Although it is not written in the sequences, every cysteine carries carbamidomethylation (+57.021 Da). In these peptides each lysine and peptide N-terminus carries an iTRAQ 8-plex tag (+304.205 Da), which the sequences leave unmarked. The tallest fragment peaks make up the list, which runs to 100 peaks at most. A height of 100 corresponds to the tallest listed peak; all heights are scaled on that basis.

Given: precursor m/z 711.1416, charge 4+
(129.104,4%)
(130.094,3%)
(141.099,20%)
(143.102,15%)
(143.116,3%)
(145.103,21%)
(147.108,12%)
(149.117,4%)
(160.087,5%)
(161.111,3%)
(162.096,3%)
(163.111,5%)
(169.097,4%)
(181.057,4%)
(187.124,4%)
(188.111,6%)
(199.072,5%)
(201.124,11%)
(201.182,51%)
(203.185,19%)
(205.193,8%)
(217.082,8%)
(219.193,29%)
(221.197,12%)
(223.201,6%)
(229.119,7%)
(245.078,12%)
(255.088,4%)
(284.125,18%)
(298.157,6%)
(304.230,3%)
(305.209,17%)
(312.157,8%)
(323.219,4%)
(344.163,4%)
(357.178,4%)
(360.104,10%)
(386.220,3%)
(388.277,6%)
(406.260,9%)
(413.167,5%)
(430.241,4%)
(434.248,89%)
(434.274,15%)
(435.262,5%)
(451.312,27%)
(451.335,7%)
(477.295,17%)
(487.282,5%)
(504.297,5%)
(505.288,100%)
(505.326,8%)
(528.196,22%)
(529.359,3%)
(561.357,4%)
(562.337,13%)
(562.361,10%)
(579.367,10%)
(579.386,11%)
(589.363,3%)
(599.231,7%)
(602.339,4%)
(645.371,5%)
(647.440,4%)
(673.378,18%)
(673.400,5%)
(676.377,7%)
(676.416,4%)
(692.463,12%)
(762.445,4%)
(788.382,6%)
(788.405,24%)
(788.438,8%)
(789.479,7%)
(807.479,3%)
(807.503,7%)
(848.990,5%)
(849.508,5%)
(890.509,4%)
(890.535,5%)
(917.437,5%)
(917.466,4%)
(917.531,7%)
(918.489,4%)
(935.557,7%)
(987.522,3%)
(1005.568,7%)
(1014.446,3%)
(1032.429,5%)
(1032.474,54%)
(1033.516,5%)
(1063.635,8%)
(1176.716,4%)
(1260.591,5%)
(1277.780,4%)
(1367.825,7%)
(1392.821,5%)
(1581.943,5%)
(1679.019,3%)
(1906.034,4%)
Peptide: EAPADEDIDTLKQDLQK
Probability correct: 0.99
Modified residues: only the fixed ones
Calculated monoisotopic mass: 2840.5535 Da
Precursor error: -5.7 ppm
Intensity explained: 49%
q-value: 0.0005
From protein: Ankycorbin (Rai14, Q9EP71)
Position in protein: 525-541
Organism: Mus musculus
Order not shown by the fragments: T10-L11
Peaks accounted for:
* 169.097 = int. AP
* 199.072 = int. DT-H2O
* 201.124 = int. DI-CO
* 217.082 = int. DT
* 229.119 = int. DI
* 305.209 = intact tag
* 360.104 = int. DED
* 406.260 = a1
* 413.167 = int. PADE
* 434.248 = b1
* 451.312 = y1
* 477.295 = a2
* 487.282 = b2-H2O
* 505.288 = b2
* 562.361 = y2-NH3
* 579.386 = y2
* 602.339 = b3
* 647.440 = int. TLK
* 673.378 = b4
* 692.463 = y3
* 788.405 = b5
* 789.479 = y4-H2O
* 807.479 = y4
* 848.990 = y9^2+
* 917.466 = b6
* 917.531 = y5-H2O
* 935.557 = y5
* 1014.446 = b7-H2O
* 1032.474 = b7
* 1260.591 = b9
* 1367.825 = y6
* 1581.943 = y8
* 1679.019 = y9-H2O

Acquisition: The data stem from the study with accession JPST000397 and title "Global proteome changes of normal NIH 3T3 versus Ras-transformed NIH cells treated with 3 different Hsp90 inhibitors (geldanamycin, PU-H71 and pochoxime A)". Taxonomy: Mus musculus. An isogenic pair of normal and Ras-transformed NIH-3T3 mouse fibroblasts was used to test how three chemically different Hsp90 inhibitors (geldanamycin, PU-H71, pochoxime A) change the proteome, and whether transformed cells are more sensitive. Cells were treated at IC25 doses or with DMSO for 24 h, and the eight conditions were multiplexed with iTRAQ 8-plex in three biological experiments, each fractionated before LC-MS/MS. Conditions of this sample: material: cultured fibroblast cells; time: 24 h treatment; medium: DMEM with 10% fetal bovine serum; mixed in run: normal NIH-3T3 and Ras-transformed NIH-3T3 cells treated with vehicle (DMSO), geldanamycin, PU-H71 or pochoxime A. The digesting enzyme was trypsin. Instrument | TripleTOF 5600.